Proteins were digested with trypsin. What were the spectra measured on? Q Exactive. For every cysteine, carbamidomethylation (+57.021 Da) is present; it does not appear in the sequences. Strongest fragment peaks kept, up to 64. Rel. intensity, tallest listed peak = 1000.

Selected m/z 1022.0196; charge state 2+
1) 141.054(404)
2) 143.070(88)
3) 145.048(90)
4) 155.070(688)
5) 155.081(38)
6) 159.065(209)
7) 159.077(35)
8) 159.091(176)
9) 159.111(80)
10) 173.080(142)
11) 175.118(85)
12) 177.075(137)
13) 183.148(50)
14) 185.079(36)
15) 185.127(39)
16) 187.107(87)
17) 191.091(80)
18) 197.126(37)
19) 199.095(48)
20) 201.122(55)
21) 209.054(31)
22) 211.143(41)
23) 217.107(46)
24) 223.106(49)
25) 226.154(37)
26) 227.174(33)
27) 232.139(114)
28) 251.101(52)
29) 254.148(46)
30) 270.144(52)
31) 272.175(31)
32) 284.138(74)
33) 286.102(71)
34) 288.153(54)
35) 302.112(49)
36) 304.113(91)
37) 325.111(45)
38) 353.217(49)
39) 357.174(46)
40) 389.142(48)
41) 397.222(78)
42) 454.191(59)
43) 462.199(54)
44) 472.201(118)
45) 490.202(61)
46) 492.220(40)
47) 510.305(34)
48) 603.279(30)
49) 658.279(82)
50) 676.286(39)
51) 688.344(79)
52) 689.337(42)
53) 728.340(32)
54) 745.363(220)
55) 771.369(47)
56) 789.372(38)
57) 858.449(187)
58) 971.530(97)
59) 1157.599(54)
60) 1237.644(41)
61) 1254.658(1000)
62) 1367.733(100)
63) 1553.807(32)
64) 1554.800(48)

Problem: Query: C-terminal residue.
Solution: Arginine, R.

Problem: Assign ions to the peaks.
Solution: [(175.118, "y1"), (232.139, "y2"), (492.220, "y4"), (688.344, "y6"), (745.363, "y7"), (858.449, "y8"), (971.530, "y9"), (1157.599, "y10"), (1254.658, "y11"), (1367.733, "y12"), (1553.807, "y13"), (187.107, "b2"), (288.153, "b3"), (490.202, "b5"), (676.286, "b6"), (789.372, "b7"), (728.340, "y7-NH3"), (1237.644, "y11-NH3"), (270.144, "b3-H2O"), (357.174, "b4-H2O"), (472.201, "b5-H2O"), (658.279, "b6-H2O"), (771.369, "b7-H2O"), (159.111, "a2"), (155.081, "internal GP"), (183.148, "internal LP-CO"), (197.126, "internal PV"), (201.122, "internal VT"), (211.143, "internal LP"), (227.174, "internal LL"), (254.148, "internal GPV"), (284.138, "internal PW"), (286.102, "internal TSD-H2O"), (302.112, "internal DW"), (304.113, "internal TSD"), (389.142, "internal SDW"), (397.222, "internal WLP"), (510.305, "internal LPWL"), (159.091, "imm. W"), (1554.800, "y13 13C")]

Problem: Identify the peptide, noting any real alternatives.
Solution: SVTSDWLPWLLGPVMEGR
Confidence in the match: 99%
Next best: none

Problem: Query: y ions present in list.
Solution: y1, y2, y4, y6, y7, y8, y9, y10, y11, y12 and y13.

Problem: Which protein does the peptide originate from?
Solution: Glycosyl transferase, family 2 (NITMOv2_3872, A0A0K2GHC9), residues 138 to 155.

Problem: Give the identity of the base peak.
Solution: m/z 1254.658, ion y11, the last 11 residues (PWLLGPVMEGR), charge 1+.

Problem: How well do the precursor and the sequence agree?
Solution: Taking 1022.0220 as the calculated m/z, the error equals -2.4 ppm.